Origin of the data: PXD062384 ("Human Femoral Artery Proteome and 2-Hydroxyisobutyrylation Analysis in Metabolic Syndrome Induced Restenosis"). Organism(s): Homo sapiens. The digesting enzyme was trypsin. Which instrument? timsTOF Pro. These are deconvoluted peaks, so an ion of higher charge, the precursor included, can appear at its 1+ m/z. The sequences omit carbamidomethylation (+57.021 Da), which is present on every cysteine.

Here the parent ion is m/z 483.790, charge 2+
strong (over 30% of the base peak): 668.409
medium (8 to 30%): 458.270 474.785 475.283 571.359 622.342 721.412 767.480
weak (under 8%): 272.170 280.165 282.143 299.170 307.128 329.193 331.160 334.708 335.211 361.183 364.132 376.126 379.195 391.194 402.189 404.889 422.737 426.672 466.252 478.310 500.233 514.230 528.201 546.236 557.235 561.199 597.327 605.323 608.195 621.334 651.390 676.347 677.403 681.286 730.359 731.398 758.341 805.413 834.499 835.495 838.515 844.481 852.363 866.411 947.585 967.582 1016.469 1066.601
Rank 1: QAVPISVPR
P(correct): 99%
Calculated mass: 965.5658 Da | Share of listed intensity explained: 68% | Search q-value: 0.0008 | Protein: Sorting nexin-27 (SNX27, Q96L92) | Protein positions: 161-169 | Species: Homo sapiens
Peak annotations:
* 272.170 = y2
* 458.270 = y4
* 571.359 = y5
* 668.409 = y6
* 334.708 = y6(2+)
* 767.480 = y7
* 838.515 = y8
* 299.170 = b3
* 651.390 = y6-17
* 282.143 = b3-17
* 379.195 = b4-17
* 677.403 = b7-18
* 474.785 = precursor-18(2+)
* 475.283 = precursor-17(2+)